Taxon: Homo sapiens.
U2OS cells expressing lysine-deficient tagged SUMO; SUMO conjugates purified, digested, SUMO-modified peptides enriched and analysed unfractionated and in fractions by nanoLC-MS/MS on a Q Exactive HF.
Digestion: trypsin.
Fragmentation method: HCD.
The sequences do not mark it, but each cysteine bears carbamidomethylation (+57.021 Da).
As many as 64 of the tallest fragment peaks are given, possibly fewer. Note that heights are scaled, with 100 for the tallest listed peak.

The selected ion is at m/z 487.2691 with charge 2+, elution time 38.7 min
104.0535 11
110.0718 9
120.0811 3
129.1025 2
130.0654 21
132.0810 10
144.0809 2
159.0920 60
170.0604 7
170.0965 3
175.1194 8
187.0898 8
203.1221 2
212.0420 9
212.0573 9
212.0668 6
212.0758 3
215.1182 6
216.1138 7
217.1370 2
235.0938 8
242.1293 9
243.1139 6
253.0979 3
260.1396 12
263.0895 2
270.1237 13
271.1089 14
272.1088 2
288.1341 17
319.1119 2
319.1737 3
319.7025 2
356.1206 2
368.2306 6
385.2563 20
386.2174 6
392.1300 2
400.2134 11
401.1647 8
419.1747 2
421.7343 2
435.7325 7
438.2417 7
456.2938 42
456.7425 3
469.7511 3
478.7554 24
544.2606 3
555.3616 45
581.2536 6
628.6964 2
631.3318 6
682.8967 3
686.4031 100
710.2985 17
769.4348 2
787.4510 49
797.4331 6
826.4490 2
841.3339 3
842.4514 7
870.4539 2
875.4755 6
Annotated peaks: y1 +R = 175.1194 | y3 +PL = 385.2563 | y4 +A = 456.2938 | y5 +V = 555.3616 | y6 +M = 686.4031 | y7 +T = 787.4510 | b2 +WT = 288.1341 | b3 +M = 419.1747 | y3-NH3 = 368.2306 | y7-H2O = 769.4348 | b2-H2O = 270.1237 | b3-H2O = 401.1647 | a2 = 260.1396 | p-NH3^2 = 478.7554 | imm(M) = 104.0535 | imm(W) = 159.0920
Top hit: WTMVAPLR
Est. probability: 99%
Alternatives: none
Calculated monoisotopic mass: 972.5215 Da
Intensity explained: 61%
Bond coverage: 6 of 7
Taxon: Homo sapiens
Residues the ladder does not order: P6-L7